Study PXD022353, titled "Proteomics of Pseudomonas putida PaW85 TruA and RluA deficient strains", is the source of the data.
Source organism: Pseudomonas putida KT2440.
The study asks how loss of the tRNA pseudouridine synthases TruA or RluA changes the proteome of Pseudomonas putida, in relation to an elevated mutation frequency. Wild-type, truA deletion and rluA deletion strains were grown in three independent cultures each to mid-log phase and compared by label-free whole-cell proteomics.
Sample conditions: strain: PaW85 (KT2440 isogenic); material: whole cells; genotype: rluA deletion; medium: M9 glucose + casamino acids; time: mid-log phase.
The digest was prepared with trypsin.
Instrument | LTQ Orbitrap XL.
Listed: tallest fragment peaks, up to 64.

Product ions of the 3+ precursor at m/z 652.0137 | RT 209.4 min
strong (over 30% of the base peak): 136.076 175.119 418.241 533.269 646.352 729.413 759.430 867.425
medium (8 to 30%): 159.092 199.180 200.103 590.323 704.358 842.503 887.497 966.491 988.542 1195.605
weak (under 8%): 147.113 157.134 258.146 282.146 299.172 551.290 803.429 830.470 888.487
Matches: {"KLADEFYVTGAIIN(deam)AATR": "almost certain, 99%"}
Formula: C88H140N22O28; Monoisotopic mass: 1953.0207 Da; Error: -0.8 ppm; Cleavages seen: 10 of 17; Protein's organism: Pseudomonas putida; Measured neutral mass: 1953.019 Da; Residues the ladder does not order: K1-F6, A15-T17
Identified fragments: 646.352 = y6; 533.269 = y5; 136.076 = immonium Y; 418.241 = y4; 867.425 = b7; 175.119 = y1; 759.430 = y7; 887.497 = y9; 1195.605 = b11; 988.542 = y10; 704.358 = b6; 966.491 = b8; 258.146 = int VTG; 830.470 = y8